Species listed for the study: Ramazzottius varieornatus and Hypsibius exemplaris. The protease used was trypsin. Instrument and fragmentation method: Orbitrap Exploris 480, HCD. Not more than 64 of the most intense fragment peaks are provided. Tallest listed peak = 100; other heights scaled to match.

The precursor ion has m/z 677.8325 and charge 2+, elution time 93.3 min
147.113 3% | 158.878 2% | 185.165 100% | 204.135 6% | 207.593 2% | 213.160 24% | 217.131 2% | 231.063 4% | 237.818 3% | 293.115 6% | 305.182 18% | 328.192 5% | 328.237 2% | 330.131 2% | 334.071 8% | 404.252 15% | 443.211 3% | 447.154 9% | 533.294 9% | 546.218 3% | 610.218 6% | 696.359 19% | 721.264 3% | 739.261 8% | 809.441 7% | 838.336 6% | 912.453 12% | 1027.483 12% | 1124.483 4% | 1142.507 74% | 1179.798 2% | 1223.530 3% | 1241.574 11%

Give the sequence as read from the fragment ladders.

Precursor m/z = 677.8325, charge = 2+, neutral mass = 1353.650 Da.

Starting from water plus a proton (19.018), the y series reads from the C-terminus:
y1 147.113: +128.095 = K
y2 204.135: +57.022 = G
y3 305.182: +101.047 = T
y4 404.252: +99.070 = V
y5 533.294: +129.042 = E
y6 696.359: +163.065 = Y
y7 809.441: +113.082 = L/I
y8 912.453: +103.012 = C
y9 1027.483: +115.030 = D
y10 1142.507: +115.024 = D
y11 1241.574: +99.067 = V
Intact peptide (MH+) less the final y ion: 113.08 = L/I

b ladder, read from the N-terminal end, beginning with a proton (1.007):
b2 213.160: +212.153 = a gap that fits L/I + V (order open)
b3 328.192: +115.032 = D
b4 443.211: +115.019 = D
b5 546.218: +103.007 = C

The spectrum is assigned to LVDDCIYEVTGK, calculated mass 1353.649 Da. The ladders do not distinguish L from I.

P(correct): 0.99
Interpreted peaks: y1 147.11, a2 185.17, y2 204.14, b2 213.16, int DD 231.06, int YE 293.12, y3 305.18, b3 328.19, int VDD 330.13, int DDC 334.07, y4 404.25, b4 443.21, int DDCI 447.15, y5 533.29, b5 546.22, y6 696.36, y7 809.44, y8 912.45, y9 1027.48, y10-H2O 1124.48, y10 1142.51, y11 1241.57